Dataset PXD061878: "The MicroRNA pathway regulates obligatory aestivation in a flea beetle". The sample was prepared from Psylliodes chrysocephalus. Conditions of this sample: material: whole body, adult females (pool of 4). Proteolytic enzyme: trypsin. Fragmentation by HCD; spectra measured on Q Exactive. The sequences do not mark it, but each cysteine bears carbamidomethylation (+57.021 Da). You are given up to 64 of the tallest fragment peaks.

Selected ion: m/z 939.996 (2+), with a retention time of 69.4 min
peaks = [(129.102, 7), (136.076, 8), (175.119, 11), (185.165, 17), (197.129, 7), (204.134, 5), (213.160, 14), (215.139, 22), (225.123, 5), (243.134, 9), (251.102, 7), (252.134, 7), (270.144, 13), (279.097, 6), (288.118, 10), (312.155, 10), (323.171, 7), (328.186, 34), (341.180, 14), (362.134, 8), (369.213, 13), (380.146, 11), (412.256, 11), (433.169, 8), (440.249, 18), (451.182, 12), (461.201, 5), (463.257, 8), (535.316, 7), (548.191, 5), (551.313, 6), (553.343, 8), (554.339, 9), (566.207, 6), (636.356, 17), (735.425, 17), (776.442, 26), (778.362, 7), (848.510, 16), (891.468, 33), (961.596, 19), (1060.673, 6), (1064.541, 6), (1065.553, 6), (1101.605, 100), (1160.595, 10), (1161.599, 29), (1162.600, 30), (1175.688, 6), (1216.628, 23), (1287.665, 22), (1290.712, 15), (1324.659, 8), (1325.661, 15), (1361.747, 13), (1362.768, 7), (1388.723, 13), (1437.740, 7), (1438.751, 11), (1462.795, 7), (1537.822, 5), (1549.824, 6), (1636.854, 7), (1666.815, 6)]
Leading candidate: ELSSTADDVIIVTSSLTK
Est. probability: 0.99
Elemental formula: C80H139N19O32 | Calculated monoisotopic mass: 1877.9834 Da | Intensity explained: 28% | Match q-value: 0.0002 | Protein match: Coatomer subunit gamma (PSYICH_LOCUS15667, A0A9P0DBH8) | Residues: 94-111 | Species: Psylliodes chrysocephalus | Precursor neutral mass: 1877.977 Da | Stretches of unproven order: E1-L2, S14-K18
Interpreted peaks: 535.316 is y(5), 636.356 is y(6), 735.425 is y(7), 848.510 is y(8), 961.596 is y(9), 1060.673 is y(10), 1175.688 is y(11), 1290.712 is y(12), 1361.747 is y(13), 1462.795 is y(14), 1549.824 is y(15), 1636.854 is y(16), 243.134 is b(2), 129.102 is y(1)-H2O, 225.123 is b(2)-H2O, 312.155 is b(3)-H2O, 215.139 is a(2), 288.118 is int. TAD, 328.186 is int. DVI